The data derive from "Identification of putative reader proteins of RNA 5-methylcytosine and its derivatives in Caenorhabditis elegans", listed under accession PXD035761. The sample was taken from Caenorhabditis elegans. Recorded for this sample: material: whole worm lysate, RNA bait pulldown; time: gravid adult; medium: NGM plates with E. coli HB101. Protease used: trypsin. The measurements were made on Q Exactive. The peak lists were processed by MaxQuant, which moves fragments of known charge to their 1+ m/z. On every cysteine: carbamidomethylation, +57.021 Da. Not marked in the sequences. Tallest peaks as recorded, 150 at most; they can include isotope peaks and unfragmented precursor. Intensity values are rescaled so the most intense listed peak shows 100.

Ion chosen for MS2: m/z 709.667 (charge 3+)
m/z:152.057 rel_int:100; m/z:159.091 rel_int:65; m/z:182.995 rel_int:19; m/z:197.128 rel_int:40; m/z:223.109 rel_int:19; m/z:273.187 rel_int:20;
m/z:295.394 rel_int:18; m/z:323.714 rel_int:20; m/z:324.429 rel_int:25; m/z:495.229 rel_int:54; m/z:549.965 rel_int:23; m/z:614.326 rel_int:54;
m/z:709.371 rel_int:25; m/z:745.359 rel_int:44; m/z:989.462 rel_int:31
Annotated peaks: 159.091 = imm(W), 197.128 = PV internal, 223.109 = a2, 495.229 = y8 2+, 614.326 = y5, 745.359 = y6, 989.462 = y8
Leading candidate: SYWLSTSEAIPM[Oxidation]MPVNER
Posterior probability: 0.55
Also possible: SYWLSTSEAIPMM[Oxidation]PVNER [0.05]
Neutral mass: 2125.979 Da